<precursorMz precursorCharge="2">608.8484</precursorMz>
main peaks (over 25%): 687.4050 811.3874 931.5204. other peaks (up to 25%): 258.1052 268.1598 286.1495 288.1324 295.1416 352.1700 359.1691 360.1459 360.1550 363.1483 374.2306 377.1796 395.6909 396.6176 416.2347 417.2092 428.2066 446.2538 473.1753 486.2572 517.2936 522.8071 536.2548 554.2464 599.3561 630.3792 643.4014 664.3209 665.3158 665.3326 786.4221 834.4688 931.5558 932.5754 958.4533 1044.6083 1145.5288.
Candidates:
  ATLPFGLALADK, secure
Modifications: none
Molecular formula: C57H93N13O16
Precursor error: -3.3 ppm
Matched intensity: 52%
Cleavages seen: 7 of 11
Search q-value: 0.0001
Measured neutral mass: 1215.682 Da
Peptide ends: one end was not made by the enzyme
Order not shown by the fragments: A1-T2, L9-K12
Peak assignments: [(931.52, "y(9)"), (687.41, "y(7)"), (834.47, "y(8)"), (517.29, "y(5)"), (522.81, "y(10)(2+)"), (446.25, "y(4)"), (599.36, "internal PFGLAL"), (630.38, "y(6)"), (1044.61, "y(10)")]

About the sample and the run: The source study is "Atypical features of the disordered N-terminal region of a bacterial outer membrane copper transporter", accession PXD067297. The sample was sourced from Caulobacter vibrioides NA1000. Digestion enzyme: trypsin. The mass spectrometer was timsTOF Pro.